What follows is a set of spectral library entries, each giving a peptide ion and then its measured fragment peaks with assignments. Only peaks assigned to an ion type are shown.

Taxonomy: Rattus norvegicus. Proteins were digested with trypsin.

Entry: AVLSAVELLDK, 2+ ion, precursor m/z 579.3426
-----
143.1179 999 (a2)
171.1127 573 (b2)
129.1023 408 (y1-H2O)
262.1392 272 (y2)
201.1234 178 (int(LS))
874.4857 171 (y8)
147.1126 148 (y1)
173.1283 139 (int(LS-CO))
387.1875 134 (int(SAVE))
229.1181 109 (int(VE))
488.3068 106 (y4)
617.3502 104 (y5)
987.5686 101 (y9)
130.0861 97 (y1-NH3)
300.1552 97 (int(AVE))
375.2230 97 (y3)
413.2394 64 (int(AVEL))
342.2019 62 (int(VEL))
258.1449 60 (int(SAV))
-----
Match confidence: 99%